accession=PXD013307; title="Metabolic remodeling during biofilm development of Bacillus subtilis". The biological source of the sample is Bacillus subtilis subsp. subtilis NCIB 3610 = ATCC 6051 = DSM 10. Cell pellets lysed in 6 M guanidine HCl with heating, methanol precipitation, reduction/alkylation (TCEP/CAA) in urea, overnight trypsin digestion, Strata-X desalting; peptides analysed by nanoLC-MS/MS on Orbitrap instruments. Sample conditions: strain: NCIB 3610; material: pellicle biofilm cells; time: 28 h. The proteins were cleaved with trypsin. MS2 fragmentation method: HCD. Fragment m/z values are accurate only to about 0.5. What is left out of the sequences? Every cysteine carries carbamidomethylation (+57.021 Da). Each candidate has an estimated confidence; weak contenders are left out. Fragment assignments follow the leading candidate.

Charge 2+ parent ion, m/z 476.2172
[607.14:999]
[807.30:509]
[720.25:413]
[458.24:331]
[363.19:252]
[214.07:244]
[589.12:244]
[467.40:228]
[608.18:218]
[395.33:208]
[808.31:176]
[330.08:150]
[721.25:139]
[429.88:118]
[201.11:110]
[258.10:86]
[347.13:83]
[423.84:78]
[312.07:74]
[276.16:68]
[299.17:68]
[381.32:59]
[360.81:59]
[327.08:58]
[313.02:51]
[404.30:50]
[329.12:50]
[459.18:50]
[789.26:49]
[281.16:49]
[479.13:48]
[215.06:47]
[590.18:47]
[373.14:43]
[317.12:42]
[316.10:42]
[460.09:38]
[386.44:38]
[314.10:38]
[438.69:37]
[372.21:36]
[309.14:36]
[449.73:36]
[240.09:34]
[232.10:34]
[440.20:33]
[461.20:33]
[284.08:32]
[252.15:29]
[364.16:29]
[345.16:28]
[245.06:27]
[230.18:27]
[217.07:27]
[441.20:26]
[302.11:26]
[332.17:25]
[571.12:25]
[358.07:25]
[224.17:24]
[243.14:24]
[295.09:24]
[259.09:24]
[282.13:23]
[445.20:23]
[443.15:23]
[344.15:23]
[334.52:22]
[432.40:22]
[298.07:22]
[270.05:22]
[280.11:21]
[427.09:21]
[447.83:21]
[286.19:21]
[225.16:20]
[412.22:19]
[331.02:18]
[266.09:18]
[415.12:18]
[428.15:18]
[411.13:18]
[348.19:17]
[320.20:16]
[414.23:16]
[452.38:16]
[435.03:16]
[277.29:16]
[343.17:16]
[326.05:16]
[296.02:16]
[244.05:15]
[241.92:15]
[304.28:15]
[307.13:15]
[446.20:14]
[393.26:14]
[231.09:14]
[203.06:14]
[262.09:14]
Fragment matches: {"276.16": "y2", "363.19": "y3", "607.14": "y5", "720.25": "y6", "807.30": "y7", "232.10": "b3", "589.12": "b6", "258.10": "y2-18", "789.26": "y7-18", "395.33": "y7-18^2+", "214.07": "b3-18", "327.08": "b4-18", "571.12": "b6-18", "467.40": "p-18^2+", "364.16": "y3 isotope", "608.18": "y5 isotope", "721.25": "y6 isotope", "808.31": "y7 isotope"}
Call: GSSLEDSEK, probability 0.99
Molecular formula: C37H62N10O19; Monoisotopic mass: 950.4193 Da; Explained intensity: 57%; Cleavages seen: 5 of 8; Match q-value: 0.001; Source protein: Phosphoglucomutase (pgcA, P18159); Location: 551-559; Protein's organism: Bacillus subtilis; Measured neutral mass: 950.420 Da; Residues the ladder does not order: G1-S2, E5-D6, E8-K9